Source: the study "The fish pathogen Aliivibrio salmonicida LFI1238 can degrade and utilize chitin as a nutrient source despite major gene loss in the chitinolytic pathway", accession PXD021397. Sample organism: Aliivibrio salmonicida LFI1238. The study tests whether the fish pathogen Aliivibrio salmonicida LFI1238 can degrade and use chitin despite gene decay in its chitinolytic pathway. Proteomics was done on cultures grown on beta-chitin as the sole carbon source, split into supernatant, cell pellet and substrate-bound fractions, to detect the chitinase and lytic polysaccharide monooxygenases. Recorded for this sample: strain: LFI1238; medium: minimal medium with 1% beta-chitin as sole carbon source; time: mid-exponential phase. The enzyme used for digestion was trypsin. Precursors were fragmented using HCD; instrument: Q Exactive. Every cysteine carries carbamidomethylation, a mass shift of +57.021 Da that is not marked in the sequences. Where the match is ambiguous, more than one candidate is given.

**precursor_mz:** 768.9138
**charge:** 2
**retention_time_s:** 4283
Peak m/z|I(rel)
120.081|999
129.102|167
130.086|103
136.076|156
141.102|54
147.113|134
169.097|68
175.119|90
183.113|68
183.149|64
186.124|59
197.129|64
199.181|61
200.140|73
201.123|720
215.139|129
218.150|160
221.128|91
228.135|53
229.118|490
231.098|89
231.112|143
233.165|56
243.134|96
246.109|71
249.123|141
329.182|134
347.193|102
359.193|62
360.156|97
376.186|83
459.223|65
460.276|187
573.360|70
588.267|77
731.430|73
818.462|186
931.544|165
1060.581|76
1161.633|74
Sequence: DLFTELSSAIIEAK (high)
Bond coverage: 11 of 13
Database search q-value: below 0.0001
Peak assignments:
y1 147.113
y2 218.150
y3 347.193
y4 460.276
y5 573.360
y7 731.430
y8 818.462
y9 931.544
y10 1060.581
y11 1161.633
b2 229.118
b3 376.186
y1-H2O 129.102
y1-NH3 130.086
y2-H2O 200.140
y3-H2O 329.182
b4-H2O 459.223
b5-H2O 588.267
a2 201.123
EL-CO internal 215.139
FT-CO internal 221.128
TE internal 231.098
FT-H2O internal 231.112
EL internal 243.134
SSA internal 246.109
FT internal 249.123
LSSA internal 359.193
Imm-F 120.081